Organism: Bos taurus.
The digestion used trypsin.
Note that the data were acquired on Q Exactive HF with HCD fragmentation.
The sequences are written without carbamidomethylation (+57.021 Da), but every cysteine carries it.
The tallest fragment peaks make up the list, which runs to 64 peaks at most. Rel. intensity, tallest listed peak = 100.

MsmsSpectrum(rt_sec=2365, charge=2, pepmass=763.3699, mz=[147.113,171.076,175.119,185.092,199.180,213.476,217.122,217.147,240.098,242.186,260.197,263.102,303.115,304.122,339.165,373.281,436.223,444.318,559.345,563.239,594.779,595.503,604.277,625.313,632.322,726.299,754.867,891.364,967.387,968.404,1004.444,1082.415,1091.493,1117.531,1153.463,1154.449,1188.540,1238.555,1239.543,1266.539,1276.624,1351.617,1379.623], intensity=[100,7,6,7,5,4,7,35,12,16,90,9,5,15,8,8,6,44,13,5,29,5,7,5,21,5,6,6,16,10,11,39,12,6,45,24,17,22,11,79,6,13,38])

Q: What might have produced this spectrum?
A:
#1 FDTNMRSDDALLK	99%

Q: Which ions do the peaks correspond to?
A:
y1: 147.113
y2: 260.197
b11: 1266.539
b10: 1153.463
y4: 444.318
b9: 1082.415
b12: 1379.623
y11^2+: 632.322
y2-H2O: 242.186
b8: 967.387
y5: 559.345
b2: 263.102
y3: 373.281

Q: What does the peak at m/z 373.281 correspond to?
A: The ion y3 gives the peak at m/z 373.281; it corresponds to the last 3 residues (LLK), charge 1+.

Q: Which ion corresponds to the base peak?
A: Identity of m/z 147.113: y1 - the last residue (K), charge 1+.

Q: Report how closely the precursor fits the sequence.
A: m/z calculated: 763.3694. Resulting error: +0.7 ppm.

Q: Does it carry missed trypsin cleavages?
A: 1; cleavage was missed after R6.